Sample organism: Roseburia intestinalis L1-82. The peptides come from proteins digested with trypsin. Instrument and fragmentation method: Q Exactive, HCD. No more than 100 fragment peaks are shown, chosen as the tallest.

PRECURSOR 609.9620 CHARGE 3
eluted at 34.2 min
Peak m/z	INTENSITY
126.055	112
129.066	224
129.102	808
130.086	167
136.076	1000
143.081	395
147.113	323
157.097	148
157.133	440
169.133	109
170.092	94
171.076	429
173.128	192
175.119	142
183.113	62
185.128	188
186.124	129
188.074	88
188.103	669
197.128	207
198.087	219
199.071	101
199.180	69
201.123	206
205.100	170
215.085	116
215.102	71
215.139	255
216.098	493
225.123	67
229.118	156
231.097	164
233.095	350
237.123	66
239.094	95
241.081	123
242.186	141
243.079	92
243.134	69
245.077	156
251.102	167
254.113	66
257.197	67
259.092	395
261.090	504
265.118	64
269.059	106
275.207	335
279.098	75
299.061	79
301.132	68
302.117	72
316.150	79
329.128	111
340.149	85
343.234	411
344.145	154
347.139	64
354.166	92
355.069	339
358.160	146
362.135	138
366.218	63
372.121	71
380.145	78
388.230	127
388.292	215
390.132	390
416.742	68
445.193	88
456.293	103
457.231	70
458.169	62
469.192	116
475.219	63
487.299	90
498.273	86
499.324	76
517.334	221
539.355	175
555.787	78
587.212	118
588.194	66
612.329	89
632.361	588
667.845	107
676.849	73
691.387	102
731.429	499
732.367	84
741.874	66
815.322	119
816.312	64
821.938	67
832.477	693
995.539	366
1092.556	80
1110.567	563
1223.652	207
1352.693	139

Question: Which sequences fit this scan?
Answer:
1. NTMEEIDYTVDELKK (prob. 0.99)

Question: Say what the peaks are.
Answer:
- y1, 147.113
- y2, 275.207
- y3, 388.292
- y4, 517.334
- y5, 632.361
- y6, 731.429
- y6(2+), 366.218
- y7, 832.477
- y7(2+), 416.742
- y8, 995.539
- y8(2+), 498.273
- y9, 1110.567
- y9(2+), 555.787
- y10, 1223.652
- y10(2+), 612.329
- y11, 1352.693
- y11(2+), 676.849
- b2, 216.098
- b3, 347.139
- y1-H2O, 129.102
- y1-NH3, 130.086
- y2-H2O, 257.197
- y4-H2O, 499.324
- y9-H2O, 1092.556
- y11-H2O(2+), 667.845
- y12-H2O(2+), 732.367
- b2-H2O, 198.087
- b2-NH3, 199.071
- b3-H2O, 329.128
- b4-H2O, 458.169
- b5-H2O, 587.212
- b5-NH3, 588.194
- b7-H2O, 815.322
- b7-NH3, 816.312
- a2, 188.103
- TV-CO internal, 173.128
- TV-H2O internal, 183.113
- TV internal, 201.123
- TM-CO internal, 205.100
- TM-H2O internal, 215.085
- VD internal, 215.102
- EI-CO internal, 215.139
- EI-H2O internal, 225.123
- ID internal, 229.118
- EE-CO internal, 231.097
- TM internal, 233.095
- YT-CO internal, 237.123
- EE-H2O internal, 241.081
- LK internal, 242.186
- ME-H2O internal, 243.079
- EI internal, 243.134
- DE internal, 245.077
- DY-CO internal, 251.102
- EE internal, 259.092
- ME internal, 261.090
- YT internal, 265.118
- DY internal, 279.098
- TVD internal, 316.150
- EID-H2O internal, 340.149
- VDE internal, 344.145
- EID internal, 358.160
- TME internal, 362.135
- MEE-H2O internal, 372.121
- DYT internal, 380.145
- MEE internal, 390.132
- TVDE internal, 445.193
- VDEL internal, 457.231
- Y immonium, 136.076

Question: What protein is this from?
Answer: Cysteine desulfurase IscS (iscS_1, A0AAQ2Z4Q4), residues 359 to 373; number of other genes with the same peptide: 1.

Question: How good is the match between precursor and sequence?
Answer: Compared with the calculated m/z (609.9609), the error amounts to +1.8 ppm.

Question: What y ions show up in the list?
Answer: y1, y2, y3, y4, y5, y6, y7, y8, y9, y10 and y11.

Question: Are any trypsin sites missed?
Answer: 1 left uncut: after K14.